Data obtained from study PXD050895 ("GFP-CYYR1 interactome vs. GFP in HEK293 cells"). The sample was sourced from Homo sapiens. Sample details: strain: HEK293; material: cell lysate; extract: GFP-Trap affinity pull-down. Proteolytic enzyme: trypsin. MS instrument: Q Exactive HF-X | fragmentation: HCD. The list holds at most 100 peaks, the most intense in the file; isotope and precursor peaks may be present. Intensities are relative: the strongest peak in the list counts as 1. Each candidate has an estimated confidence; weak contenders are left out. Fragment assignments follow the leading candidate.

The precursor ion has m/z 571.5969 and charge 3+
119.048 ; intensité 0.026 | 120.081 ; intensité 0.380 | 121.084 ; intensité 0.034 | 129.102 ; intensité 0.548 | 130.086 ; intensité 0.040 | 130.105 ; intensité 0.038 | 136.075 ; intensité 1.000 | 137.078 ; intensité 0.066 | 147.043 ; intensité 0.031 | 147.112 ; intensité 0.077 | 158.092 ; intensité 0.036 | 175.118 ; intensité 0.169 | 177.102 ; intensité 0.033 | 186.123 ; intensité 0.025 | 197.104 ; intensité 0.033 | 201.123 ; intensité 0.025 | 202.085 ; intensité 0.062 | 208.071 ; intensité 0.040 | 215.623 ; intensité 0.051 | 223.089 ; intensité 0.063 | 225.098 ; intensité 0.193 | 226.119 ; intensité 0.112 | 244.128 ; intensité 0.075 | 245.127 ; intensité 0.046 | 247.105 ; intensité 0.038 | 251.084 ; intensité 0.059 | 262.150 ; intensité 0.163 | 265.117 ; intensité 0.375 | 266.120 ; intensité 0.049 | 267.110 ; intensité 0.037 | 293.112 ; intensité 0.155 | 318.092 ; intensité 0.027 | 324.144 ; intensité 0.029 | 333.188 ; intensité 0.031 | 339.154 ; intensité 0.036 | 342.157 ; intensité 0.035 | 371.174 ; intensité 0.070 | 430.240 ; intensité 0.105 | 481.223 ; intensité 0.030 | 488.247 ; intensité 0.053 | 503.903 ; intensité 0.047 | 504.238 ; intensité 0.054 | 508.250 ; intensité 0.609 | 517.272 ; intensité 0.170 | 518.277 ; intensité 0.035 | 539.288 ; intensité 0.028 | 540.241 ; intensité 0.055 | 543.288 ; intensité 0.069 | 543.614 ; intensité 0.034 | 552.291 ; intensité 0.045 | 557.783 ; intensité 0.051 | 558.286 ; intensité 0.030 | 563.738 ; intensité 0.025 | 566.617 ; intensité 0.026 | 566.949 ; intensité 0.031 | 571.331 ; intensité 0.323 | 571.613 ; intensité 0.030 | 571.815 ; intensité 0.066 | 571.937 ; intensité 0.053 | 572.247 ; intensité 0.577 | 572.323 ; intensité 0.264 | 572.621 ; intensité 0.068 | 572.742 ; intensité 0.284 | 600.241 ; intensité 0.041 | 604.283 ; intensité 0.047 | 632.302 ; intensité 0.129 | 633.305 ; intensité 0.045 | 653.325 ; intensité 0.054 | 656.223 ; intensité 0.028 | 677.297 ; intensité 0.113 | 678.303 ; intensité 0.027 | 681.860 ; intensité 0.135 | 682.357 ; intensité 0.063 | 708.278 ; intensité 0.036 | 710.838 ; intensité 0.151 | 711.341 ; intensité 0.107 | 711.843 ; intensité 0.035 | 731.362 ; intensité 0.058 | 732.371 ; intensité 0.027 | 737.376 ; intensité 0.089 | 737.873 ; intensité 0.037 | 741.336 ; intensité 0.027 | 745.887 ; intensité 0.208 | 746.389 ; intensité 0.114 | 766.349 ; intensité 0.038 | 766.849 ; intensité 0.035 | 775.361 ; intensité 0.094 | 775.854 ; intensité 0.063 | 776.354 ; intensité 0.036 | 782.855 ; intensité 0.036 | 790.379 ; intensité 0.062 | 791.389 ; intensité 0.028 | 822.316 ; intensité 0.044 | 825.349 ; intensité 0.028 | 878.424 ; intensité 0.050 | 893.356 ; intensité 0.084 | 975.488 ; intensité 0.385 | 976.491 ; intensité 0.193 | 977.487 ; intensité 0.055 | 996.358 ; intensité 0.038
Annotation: 120.081 imm F, 121.084 imm F isotope, 136.075 imm Y, 137.078 imm Y isotope, 158.092 y1-NH3, 175.118 y1, 215.623 y4++, 244.128 internal DK, 245.127 y2-NH3, 262.150 y2, 265.117 a2, 266.120 a2 isotope, 293.112 b2, 318.092 internal DSD, 333.188 y3, 430.240 y4, 488.247 y9++, 517.272 y5, 518.277 y5 isotope, 543.288 y10-H2O++, 552.291 y10++, 632.302 y6, 633.305 y6 isotope, 653.325 y12++, 710.838 y13++, 711.341 y13++ isotope, 711.843 y13++ 2nd isotope, 731.362 y7, 732.371 y7 isotope, 766.349 y14-H2O++, 766.849 y14-H2O++ isotope, 775.361 y14++, 878.424 y8, 975.488 y9, 976.491 y9 isotope, 977.487 y9 2nd isotope
Putative peptide: YEDSDKPFVDSPASR
ID confidence: 0.99
PTMs: none; Theoretical neutral mass: 1711.7689 Da; Error: -0.0 ppm; Explained intensity: 45%; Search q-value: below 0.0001; Protein match: Pre-mRNA cleavage complex 2 protein Pcf11 (PCF11, O94913); Taxon: Homo sapiens; Measured neutral mass: 1711.769 Da; Residues the ladder does not order: S4-D5